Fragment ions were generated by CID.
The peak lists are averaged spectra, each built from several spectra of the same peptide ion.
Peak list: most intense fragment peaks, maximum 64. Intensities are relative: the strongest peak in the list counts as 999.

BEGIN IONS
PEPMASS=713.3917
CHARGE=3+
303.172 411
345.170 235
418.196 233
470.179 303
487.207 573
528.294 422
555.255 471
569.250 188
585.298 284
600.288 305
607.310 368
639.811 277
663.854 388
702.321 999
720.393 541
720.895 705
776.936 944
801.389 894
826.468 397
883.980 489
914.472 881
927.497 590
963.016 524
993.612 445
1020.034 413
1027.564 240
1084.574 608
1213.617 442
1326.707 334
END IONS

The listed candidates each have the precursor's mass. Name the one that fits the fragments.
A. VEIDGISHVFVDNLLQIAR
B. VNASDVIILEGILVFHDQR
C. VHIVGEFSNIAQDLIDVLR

Choose B, VNASDVIILEGILVFHDQR. Tally of matched b and y ions: 2 for A, 19 for B and 1 for C.

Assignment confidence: firm, 99%
Assignments: 303.172 y2, 418.196 y3, 470.179 b5-NH3, 487.207 b5, 555.255 y4, 569.250 b6-NH3, 607.310 y10^2, 663.854 y11^2, 702.321 y5, 720.393 y12^2, 720.895 y12^2+i, 776.936 y13^2, 801.389 y6, 826.468 y14^2, 883.980 y15^2, 914.472 y7, 927.497 y16^2, 963.016 y17^2, 1020.034 y18^2, 1084.574 y9, 1213.617 y10, 1326.707 y11